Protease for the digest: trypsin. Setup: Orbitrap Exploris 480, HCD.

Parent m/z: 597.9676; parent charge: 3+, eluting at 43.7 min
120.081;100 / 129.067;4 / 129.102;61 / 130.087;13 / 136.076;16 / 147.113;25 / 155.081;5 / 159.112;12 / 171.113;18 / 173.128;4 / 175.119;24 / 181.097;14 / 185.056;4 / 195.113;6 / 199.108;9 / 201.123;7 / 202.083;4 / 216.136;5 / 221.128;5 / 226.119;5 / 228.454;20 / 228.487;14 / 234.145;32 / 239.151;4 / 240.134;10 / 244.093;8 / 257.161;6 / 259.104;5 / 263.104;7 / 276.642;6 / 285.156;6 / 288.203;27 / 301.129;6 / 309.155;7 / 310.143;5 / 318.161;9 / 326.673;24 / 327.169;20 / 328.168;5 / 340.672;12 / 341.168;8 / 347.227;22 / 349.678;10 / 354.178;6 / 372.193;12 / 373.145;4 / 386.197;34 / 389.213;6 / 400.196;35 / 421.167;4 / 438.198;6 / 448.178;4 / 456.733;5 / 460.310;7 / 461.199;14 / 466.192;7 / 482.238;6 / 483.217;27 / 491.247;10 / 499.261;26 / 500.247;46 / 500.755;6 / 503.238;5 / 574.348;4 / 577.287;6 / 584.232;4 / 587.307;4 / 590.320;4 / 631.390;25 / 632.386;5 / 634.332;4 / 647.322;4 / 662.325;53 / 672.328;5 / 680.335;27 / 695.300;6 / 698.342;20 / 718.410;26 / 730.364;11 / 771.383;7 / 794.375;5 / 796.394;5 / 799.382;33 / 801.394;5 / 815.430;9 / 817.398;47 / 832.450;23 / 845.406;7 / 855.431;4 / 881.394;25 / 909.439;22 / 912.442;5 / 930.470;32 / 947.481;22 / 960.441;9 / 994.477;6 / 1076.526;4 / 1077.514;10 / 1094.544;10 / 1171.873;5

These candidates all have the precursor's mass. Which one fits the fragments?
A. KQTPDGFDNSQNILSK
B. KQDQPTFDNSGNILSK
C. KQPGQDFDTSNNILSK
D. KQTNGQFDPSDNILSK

Answer: B
b and y ions matched: 6 for A, 16 for B, 7 for C and 6 for D.

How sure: 99%
Assigned peaks:
120.08 b2-H2O^2+
129.10 y1-H2O
500.25 b4
234.15 y2
930.47 y9-NH3
483.22 b4-NH3
680.34 b6-H2O
718.41 y7
147.11 y1
832.45 y8
947.48 y9
347.23 y3
327.17 internal-QPT
698.34 b6
461.20 internal-PTFD
130.09 y1-NH3
372.19 b3
340.67 b6-H2O^2+
349.68 b6^2+
1094.54 y10
1077.51 y10-NH3
240.13 b2-NH3
815.43 y8-NH3
960.44 b8
341.17 b6-NH3^2+
309.16 internal-QPT-H2O
845.41 b7
460.31 y4
257.16 b2
354.18 b3-H2O
482.24 b4-H2O
285.16 internal-GNI
259.10 internal-NSG
216.14 y2-H2O
574.35 y5
239.15 b2-H2O
373.15 internal-NSGN
1076.53 y10-H2O